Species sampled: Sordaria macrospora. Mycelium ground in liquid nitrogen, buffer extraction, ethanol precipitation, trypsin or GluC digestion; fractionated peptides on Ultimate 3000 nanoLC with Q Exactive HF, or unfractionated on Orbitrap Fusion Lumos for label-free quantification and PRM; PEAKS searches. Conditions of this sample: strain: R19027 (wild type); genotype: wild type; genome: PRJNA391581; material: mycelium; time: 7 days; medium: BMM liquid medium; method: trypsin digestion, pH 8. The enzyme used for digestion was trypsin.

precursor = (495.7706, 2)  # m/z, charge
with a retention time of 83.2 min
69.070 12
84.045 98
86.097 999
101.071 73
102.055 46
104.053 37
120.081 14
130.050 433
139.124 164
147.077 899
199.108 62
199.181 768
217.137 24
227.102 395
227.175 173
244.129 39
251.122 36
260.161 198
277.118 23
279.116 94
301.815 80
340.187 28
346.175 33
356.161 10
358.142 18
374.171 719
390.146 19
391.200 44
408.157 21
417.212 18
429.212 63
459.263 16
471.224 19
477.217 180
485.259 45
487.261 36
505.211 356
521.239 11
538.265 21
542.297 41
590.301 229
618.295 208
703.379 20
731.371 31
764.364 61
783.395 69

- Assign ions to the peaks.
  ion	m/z
E-H2O immonium	84.045
L/I immonium	86.097
Q immonium	101.071
E immonium	102.055
M immonium	104.053
F immonium	120.081
y1-NH3	130.050
y1	147.077
internal-PE-CO	199.108
a2	199.181
internal-PE	227.102
b2	227.175
internal-FM-CO	251.122
y2	260.161
internal-EF	277.118
internal-FM	279.116
internal-IPE	340.187
y3-NH3	374.171
internal-EFM-H2O	390.146
y3	391.200
internal-EFM	408.157
p-NH3²⁺	487.261
internal-PEFM	505.211
y4-NH3	521.239
y4	538.265
internal-PEFML	618.295
b6	731.371
y6	764.364

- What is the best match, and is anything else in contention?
  IIPEFMLQ
P(correct): 0.98